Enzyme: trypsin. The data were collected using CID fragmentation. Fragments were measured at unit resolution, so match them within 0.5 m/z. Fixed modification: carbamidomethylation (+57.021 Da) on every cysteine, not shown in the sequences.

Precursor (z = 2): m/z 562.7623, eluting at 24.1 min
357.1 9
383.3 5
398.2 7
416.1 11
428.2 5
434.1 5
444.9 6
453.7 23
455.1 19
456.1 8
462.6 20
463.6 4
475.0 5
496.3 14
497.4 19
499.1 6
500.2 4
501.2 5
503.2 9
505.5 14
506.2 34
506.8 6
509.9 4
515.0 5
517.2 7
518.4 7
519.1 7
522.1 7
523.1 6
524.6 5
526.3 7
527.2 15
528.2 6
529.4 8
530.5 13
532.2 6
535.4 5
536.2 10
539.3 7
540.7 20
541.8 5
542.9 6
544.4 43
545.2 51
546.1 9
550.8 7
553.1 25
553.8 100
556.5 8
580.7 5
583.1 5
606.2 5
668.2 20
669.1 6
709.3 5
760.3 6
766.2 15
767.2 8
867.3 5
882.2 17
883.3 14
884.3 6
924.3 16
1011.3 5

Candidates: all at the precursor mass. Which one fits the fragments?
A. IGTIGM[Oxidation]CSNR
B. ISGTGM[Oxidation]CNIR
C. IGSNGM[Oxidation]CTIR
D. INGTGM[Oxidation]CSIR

B, namely ISGTGM[Oxidation]CNIR.

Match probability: 95%
Ions assigned: 398.2 [b5-H2O]; 416.1 [b5]; 462.6 [y8(2+)]; 506.2 [y9(2+)]; 545.2 [b6-H2O or y4-NH3]; 553.8 [prec-H2O(2+)]; 709.3 [y5]; 766.2 [y6]; 767.2 [y6+i]; 867.3 [y7]; 924.3 [y8]; 1011.3 [y9]